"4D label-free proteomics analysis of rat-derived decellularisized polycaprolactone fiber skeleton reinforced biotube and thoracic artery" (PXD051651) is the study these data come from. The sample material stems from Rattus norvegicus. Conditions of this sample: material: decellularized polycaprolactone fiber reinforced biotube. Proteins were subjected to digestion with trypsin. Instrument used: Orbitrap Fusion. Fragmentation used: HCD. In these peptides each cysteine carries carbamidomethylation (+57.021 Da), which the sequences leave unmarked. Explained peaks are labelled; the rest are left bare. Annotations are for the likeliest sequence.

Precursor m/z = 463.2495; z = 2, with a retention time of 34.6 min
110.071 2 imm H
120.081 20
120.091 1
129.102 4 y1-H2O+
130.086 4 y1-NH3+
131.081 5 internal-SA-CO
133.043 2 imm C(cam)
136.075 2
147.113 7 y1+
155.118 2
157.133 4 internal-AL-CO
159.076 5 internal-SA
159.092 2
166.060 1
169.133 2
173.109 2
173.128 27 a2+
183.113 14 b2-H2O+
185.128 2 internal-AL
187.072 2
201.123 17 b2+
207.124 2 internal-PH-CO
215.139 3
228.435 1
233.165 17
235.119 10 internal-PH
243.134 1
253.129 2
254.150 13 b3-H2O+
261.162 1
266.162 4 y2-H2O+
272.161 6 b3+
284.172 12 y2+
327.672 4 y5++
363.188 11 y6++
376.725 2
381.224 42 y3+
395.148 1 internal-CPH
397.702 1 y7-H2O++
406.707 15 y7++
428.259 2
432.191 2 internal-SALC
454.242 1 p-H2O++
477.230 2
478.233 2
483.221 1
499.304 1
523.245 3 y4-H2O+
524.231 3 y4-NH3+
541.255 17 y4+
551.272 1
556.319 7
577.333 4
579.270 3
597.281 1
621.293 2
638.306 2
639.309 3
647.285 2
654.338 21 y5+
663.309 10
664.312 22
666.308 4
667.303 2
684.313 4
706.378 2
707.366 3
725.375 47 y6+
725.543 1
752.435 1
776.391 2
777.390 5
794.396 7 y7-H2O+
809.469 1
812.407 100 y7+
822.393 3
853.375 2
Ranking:
1. ISALCPHK | 0.99
Formula: C40H68N12O11S; Precursor error: -0.7 ppm; Share of listed intensity explained: 73%; Backbone bonds with an ion: 7 of 7; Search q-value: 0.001; Source protein: Monocyte differentiation antigen CD14 (Cd14, Q63691); Position in protein: 215-222; Taxon: Rattus norvegicus; Measured neutral mass: 924.484 Da; Peptide ends: one end was not made by the enzyme; Order not shown by the fragments: none